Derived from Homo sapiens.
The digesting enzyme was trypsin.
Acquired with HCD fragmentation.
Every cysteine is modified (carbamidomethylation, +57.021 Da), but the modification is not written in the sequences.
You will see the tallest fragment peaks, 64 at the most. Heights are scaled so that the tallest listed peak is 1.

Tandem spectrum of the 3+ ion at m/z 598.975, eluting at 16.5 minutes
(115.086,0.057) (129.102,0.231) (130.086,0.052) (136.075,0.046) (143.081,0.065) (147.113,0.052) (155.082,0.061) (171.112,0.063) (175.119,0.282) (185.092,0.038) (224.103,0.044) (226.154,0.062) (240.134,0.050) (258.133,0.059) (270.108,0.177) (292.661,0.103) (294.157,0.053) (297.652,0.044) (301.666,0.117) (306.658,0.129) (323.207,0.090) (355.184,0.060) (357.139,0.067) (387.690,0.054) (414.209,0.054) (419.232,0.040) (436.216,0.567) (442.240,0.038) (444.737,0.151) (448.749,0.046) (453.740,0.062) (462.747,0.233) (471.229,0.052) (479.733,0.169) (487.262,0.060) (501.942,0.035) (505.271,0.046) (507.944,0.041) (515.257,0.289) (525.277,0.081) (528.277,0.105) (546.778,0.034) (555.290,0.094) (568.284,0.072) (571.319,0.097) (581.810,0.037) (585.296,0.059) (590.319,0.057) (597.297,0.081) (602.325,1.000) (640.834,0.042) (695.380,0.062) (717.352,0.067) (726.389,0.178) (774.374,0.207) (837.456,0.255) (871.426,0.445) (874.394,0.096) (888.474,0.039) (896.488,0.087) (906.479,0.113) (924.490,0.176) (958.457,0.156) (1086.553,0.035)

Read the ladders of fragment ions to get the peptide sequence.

The precursor has m/z 598.975 and charge 3+, which gives a neutral mass of 1793.903 Da.

The y ions, taken from the C-terminus, build up from water plus a proton (19.018):
y1 175.119: +156.101 = R
y 505.271: +330.152 = an unresolved gap
y 602.325: +97.054 = P
y 717.352: +115.027 = D
y 774.374: +57.022 = G
y 871.426: +97.052 = P
y 958.457: +87.031 = S
y 1086.553: +128.096 = K
Subtracting the last y ion from MH+: 708.36 = an unresolved gap

b series, read from the N-terminus, beginning at a proton (1.007):
b2 143.081: +142.074 = maybe A + A
b4 414.209: +271.128 = a gap that fits D + R (order open)
b5 515.257: +101.048 = T
b 837.456: +322.199 = an unresolved gap
b 924.490: +87.034 = S

Across the two ladders, b 515.257 to the complement of y 1086.553: 194.11 = maybe P + P

Together the steps give [142.074][271.128]T[194.11]KSPGDP[330.152]R, with each open stretch written as its mass.

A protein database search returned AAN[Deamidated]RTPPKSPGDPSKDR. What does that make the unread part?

- AA: calculated 142.074, observed 142.074
- N[Deamidated]R: calculated 271.128, observed 271.128
- PP: calculated 194.106, observed 194.11
- SKD: calculated 330.154, observed 330.152
The peptide's calculated mass is 1793.902 Da.

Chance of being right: 0.99
Assigned peaks: 115.086: a_2 | 143.081: b_2 | 155.082: internal PG | 175.119: y_1 | 185.092: internal SP | 226.154: internal PK | 258.133: b_5(2+) | 270.108: internal PGD | 292.661: y_5-H2O(2+) | 297.652: b_6-H2O(2+) | 301.666: y_5(2+) | 306.658: b_6(2+) | 323.207: internal PPK | 355.184: b_7(2+) | 357.139: internal SPGD | 387.690: y_7(2+) | 414.209: b_4 | 419.232: b_8(2+) | 436.216: y_8(2+) | 453.740: b_9-H2O(2+) | 462.747: b_9(2+) | 479.733: y_9(2+) | 487.262: y_4-H2O | 505.271: y_4 | 515.257: b_5 | 585.296: y_5-NH3 | 597.297: b_12(2+) | 602.325: y_5 | 640.834: y_12(2+) | 717.352: y_6 | 774.374: y_7 | 837.456: b_8 | 871.426: y_8 | 896.488: a_9 | 906.479: b_9-H2O | 924.490: b_9 | 958.457: y_9 | 1086.553: y_10